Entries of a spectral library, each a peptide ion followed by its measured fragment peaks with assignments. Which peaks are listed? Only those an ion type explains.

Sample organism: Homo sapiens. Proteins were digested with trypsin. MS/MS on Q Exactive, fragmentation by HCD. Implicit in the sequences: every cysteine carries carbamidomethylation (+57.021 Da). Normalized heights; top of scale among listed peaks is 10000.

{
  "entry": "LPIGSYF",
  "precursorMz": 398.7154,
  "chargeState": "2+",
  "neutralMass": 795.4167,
  "ions": [[120.0812,10000,"F immonium"],[166.0865,5010,"y1"],[136.0759,3501,"Y immonium"],[183.1495,1743,"a2"],[211.1443,1644,"b2"],[86.0972,1436,"L/I immonium"],[70.0660,1353,"P immonium"],[268.1655,759,"PIG internal"],[355.1982,580,"PIGS internal"],[381.2490,287,"b4"],[450.2718,270,"b5-H2O"],[440.2888,179,"a5"],[468.2825,139,"b5"],[306.2177,125,"b3-H2O"]]
}
P(correct): 98%

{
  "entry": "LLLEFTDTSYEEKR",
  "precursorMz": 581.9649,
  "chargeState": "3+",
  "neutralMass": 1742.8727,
  "ions": [[199.1810,10000,"a2"],[912.4415,6172,"y7"],[120.0813,5625,"F immonium"],[1027.4640,5537,"y8"],[811.3978,4761,"y6"],[227.1761,4670,"b2"],[243.1346,4568,"LE internal"],[175.1195,3901,"y1"],[1128.5260,3872,"y9"],[724.3611,3848,"y5"],[215.1393,3826,"LE-CO internal"],[303.2136,2969,"y2"],[136.0759,2664,"Y immonium"],[1275.5881,2239,"y10"],[249.1236,2126,"FT internal"],[561.2997,2004,"y4"],[638.2969,1086,"y10^2+"],[564.7645,989,"y9^2+"],[231.1136,958,"FT-H2O internal"],[221.1294,901,"FT-CO internal"],[693.8125,810,"y11-H2O^2+"],[217.0822,750,"TD internal"],[555.7591,701,"y9-H2O^2+"],[456.7250,637,"y7^2+"],[629.7921,627,"y10-NH3^2+"],[432.2563,588,"y3"]]
}
P(correct): 99%

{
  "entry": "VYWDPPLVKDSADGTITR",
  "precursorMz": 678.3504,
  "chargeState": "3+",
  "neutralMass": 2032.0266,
  "ions": [[735.4028,10000,"y14^2+"],[235.1444,4707,"a2"],[1063.5374,4052,"y10"],[935.4472,4006,"y9"],[547.3182,3986,"y5"],[820.4102,3845,"y8"],[686.8716,3413,"y13^2+"],[175.1190,3410,"y1"],[1081.5686,2416,"b9-NH3"],[1162.6146,2095,"y11"],[159.0919,2036,"W immonium"],[308.1968,822,"PPL internal"],[158.0928,788,"y1-NH3"],[726.4010,753,"y14-H2O^2+"],[1275.7061,688,"y12"],[803.3878,660,"y8-NH3"],[473.2773,630,"y4-NH3"],[407.2665,540,"PPLV internal"],[263.1396,485,"b2"],[310.2130,460,"PLV internal"]]
}
P(correct): 99%

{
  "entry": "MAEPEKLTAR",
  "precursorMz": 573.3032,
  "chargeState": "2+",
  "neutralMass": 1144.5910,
  "ions": [[814.4727,10000,"y7"],[175.0905,9463,"a2"],[203.0854,8120,"b2"],[407.7433,7217,"y7^2+"],[588.3831,5278,"y5"],[104.0535,3923,"M immonium"],[717.4261,3359,"y6"],[175.1196,3250,"y1"],[460.2886,3169,"y4"],[463.2601,3074,"y8-H2O^2+"],[102.0556,2939,"E immonium"],[227.1017,2703,"EP internal"],[84.0815,1818,"K-NH3 immonium"],[86.0971,1387,"L/I immonium"],[199.1083,1139,"EP-CO internal"],[84.0452,1006,"E-H2O immonium"],[347.2026,942,"y3"]]
}
P(correct): 99%

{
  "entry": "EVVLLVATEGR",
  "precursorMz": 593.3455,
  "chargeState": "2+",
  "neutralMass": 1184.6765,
  "ions": [[632.3373,10000,"y6"],[86.0972,7900,"L/I immonium"],[229.1192,7793,"b2"],[201.1237,6982,"a2"],[745.4207,6641,"y7"],[533.2682,5742,"y5"],[858.5048,4414,"y8"],[328.1871,3518,"b3"],[310.1766,2856,"b3-H2O"],[232.1402,2786,"y2"],[213.1598,2300,"VL internal"],[957.5750,2275,"y9"],[185.1651,2150,"VL-CO internal"],[84.0451,2046,"E-H2O immonium"],[462.2299,1935,"y4"],[211.1077,1472,"b2-H2O"],[175.1192,1366,"y1"],[423.2597,1252,"b4-H2O"],[102.0555,1244,"a1"],[441.2708,1189,"b4"]]
}
P(correct): 99%

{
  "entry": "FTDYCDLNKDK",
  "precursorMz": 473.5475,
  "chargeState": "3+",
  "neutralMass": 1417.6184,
  "ions": [[120.0812,10000,"F immonium"],[136.0759,3235,"Y immonium"],[129.1027,1810,"y1-H2O"],[251.1030,1760,"DY-CO internal"],[732.3885,830,"y6"],[221.1293,777,"a2"],[217.0819,699,"TD internal"],[147.1130,668,"y1"],[130.0867,645,"y1-NH3"],[892.4161,628,"y7"],[262.1398,582,"y2"],[617.3646,557,"y5"],[504.2759,525,"y4"],[133.0434,518,"C(cam) immonium"],[276.0651,306,"CD internal"],[189.0881,291,"TD-CO internal"],[358.1733,255,"NKD internal"],[390.2360,226,"y3"],[471.2592,183,"DLNK internal"],[279.0969,161,"DY internal"],[364.1522,161,"b3"]]
}
P(correct): 99%